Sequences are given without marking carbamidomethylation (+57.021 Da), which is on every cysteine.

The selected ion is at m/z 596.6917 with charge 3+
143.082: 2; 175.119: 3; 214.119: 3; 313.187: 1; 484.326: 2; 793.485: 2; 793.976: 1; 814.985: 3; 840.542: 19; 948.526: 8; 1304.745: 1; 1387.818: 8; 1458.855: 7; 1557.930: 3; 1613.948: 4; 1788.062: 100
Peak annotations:
y(1)	175.119
y(4)	484.326
y(7)	840.542
b(2)	143.082
b(3)	214.119
b(4)	313.187
b(10)	948.526
b(13)	1304.745
b(16)	1613.948
y(12)-NH3	1387.818
y(13)-NH3	1458.855
y(14)-NH3	1557.930
y(15)-NH3++	814.985
prec	1788.062
Leading candidate: AAAVAPRPVDSLRPIVR
Posterior probability: 0.90
Modified residues: none; Calculated monoisotopic mass: 1787.0530 Da; Bond coverage: 6 of 16; Organism: Verticillium dahliae; Measured neutral mass: 1787.053 Da

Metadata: The origin of the sample is Verticillium dahliae JR2. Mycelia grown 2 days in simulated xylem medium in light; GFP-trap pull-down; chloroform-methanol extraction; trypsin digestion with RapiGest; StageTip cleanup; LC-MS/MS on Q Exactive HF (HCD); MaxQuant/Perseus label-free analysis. Sample conditions: strain: JR2; material: mycelium; medium: simulated xylem medium; time: 2 days; extract: GFP pull-down eluate. The enzyme used for digestion was trypsin. The mass spectrometer used for acquisition was Q Exactive HF. Peaks come from MaxQuant's processed lists, in which most multiply charged fragments are given as 1+.